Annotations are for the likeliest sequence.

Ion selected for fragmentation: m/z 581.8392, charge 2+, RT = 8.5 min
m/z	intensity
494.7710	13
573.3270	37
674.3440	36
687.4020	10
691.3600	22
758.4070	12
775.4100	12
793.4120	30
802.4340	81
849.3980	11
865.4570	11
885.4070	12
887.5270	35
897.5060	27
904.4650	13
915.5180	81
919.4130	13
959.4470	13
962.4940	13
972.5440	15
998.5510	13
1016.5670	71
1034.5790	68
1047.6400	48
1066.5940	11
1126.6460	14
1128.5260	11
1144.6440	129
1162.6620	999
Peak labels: 573.3270 is precursor-NH3 2+ | 674.3440 is b6 | 802.4340 is b7 | 887.5270 is a8 | 897.5060 is b8-H2O | 915.5180 is b8 | 998.5510 is b9-H2O | 1016.5670 is b9 | 1047.6400 is y9 | 1162.6620 is precursor
First choice: DTSRLTKITK [99%]
Elemental formula: C49H91N15O17 | Error: -6.8 ppm | Explained intensity: 77% | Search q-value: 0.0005 | Protein match: Eukaryotic translation initiation factor 4 gamma 1 (EIF4G1, Q04637) | Residues: 1065-1074 | Order taken from the database: T2-T6

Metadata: The sample comes from Homo sapiens. These are peptides measured without any protease digest. Data acquired on Bruker Daltonics timsTOF series.